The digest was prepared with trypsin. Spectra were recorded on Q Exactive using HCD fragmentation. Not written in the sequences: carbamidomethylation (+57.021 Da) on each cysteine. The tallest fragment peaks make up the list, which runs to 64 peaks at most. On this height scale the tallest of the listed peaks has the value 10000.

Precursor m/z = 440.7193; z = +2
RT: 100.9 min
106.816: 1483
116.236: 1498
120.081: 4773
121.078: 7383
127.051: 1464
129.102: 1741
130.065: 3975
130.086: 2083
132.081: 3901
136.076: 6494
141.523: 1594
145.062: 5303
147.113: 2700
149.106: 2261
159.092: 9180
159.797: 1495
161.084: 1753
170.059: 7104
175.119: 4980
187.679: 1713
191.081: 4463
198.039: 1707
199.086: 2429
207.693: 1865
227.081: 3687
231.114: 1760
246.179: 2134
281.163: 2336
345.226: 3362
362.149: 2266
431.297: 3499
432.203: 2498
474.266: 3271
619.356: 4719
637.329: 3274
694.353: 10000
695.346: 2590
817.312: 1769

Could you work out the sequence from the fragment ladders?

Precursor m/z = 440.7193, charge = 2+, neutral mass = 879.424 Da.

y series, reading in from the C-terminus, initial value water plus a proton (19.018):
y1 175.119: +156.101 = R
y3 345.226: +170.107 = a gap that may be A + V, or G + L/I (this step gives no order)
y4 474.266: +129.040 = E
y5 637.329: +163.063 = Y
y6 694.353: +57.024 = G
Whole peptide (MH+) minus the last y ion: 186.08 = W

From these steps alone: WGYE(170.107 Da)R.

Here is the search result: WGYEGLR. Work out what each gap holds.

Gap 170.107 -> GL (170.106)
Total: 879.424 Da calculated, 879.424 Da from the precursor.

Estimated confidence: very high, 98%
Peak annotations: 175.119 [y1], 345.226 [y3], 474.266 [y4], 637.329 [y5], 694.353 [y6], 432.203 [parent-NH3 2+], 136.076 [imm. Y], 159.092 [imm. W]